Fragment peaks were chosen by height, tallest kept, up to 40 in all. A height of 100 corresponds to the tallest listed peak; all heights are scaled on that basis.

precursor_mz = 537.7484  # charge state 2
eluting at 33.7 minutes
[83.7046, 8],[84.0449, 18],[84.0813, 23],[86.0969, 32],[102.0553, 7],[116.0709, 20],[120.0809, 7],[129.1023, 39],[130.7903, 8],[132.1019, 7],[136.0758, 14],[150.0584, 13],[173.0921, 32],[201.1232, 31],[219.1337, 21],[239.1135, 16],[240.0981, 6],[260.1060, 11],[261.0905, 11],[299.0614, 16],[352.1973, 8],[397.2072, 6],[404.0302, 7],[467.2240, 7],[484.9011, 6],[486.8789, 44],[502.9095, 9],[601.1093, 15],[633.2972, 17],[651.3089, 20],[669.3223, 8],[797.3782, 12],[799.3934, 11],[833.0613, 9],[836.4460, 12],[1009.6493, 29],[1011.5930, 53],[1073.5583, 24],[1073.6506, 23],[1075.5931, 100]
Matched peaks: 150.06 y1, 239.11 b2, 352.20 b3, 467.22 b4, 669.32 b6, 797.38 b7, 260.11 y2-H2O, 261.09 y2-NH3, 651.31 b6-H2O, 84.04 imm(Q-NH3), 86.10 imm(L/I)
Candidate sequences:
1. THLDTTQQM | 0.99
Monoisotopic mass: 1073.4812 Da
Precursor mass error: +1.0 ppm
Cleavages seen: 6 of 8
Protein: Dynactin subunit 2 (DCTN2, Q13561)
Residues: 351-359
Taxon: Homo sapiens
Measured neutral mass: 1073.482 Da
Order not fixed by the main ion series: T1-H2

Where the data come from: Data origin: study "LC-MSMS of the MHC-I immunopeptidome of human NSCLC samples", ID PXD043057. Organism: Homo sapiens. Sample details: material: lung tumor tissue; clinical group: non-small cell lung carcinoma; extract: MHC class I immunoprecipitation (W6/32), eluted peptides. The peptides under study were measured in the absence of a protease digestion step. The spectra were recorded on orbitrap.